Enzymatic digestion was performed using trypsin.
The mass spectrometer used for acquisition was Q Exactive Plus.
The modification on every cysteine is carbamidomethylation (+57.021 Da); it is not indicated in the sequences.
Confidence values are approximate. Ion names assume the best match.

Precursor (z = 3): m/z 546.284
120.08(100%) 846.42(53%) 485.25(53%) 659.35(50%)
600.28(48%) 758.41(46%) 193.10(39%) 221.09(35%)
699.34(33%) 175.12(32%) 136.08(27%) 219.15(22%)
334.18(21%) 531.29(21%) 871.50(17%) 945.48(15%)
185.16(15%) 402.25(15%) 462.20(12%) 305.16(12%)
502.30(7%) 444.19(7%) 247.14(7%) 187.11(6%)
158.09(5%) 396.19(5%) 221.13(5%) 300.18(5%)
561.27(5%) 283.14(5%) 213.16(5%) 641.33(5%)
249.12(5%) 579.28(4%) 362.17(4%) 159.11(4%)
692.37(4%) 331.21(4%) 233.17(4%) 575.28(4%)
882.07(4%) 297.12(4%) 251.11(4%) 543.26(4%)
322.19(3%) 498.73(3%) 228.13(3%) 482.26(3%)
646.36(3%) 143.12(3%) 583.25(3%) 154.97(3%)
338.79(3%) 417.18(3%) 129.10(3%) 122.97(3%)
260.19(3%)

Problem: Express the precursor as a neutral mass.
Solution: It is 1635.830 Da, since (m/z − 1.00728) × 3 gives that value.

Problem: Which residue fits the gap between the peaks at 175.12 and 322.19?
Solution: The peaks are 147.07 apart, matching phenylalanine (F) with residue mass 147.07.

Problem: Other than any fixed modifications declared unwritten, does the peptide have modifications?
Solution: No, none to report.

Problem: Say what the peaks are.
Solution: imm. F 120.08 | imm. Y 136.08 | y1-NH3 158.09 | a2 159.11 | y1 175.12 | int. LV-CO 185.16 | b2 187.11 | int. LV 213.16 | int. VF-CO 219.15 | int. TF-CO 221.13 | int. VF 247.14 | int. TF 249.12 | y2-NH3 305.16 | y2 322.19 | int. FVD 362.17 | y3 485.25 | b6-H2O 561.27 | b6 579.28 | y4-NH3 583.25 | y4 600.28 | b7 692.37 | y5 699.34 | y6 846.42 | y7 945.48

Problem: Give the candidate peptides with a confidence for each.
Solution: VSGSTFLVFVDYFR
Certainty: 99%

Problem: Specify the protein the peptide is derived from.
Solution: Transketolase (PTTT1_LOCUS46362, A0A8J9SVE5), residues 449 to 462 (other genes whose proteins hold it: 1).

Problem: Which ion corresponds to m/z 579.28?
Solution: That's b6 at m/z 579.28, in other words the first 6 residues (VSGSTF), charge 1+.

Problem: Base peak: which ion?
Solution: It is imm. F at m/z 120.08: the immonium ion of phenylalanine.

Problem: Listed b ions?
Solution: b2, b6 and b7.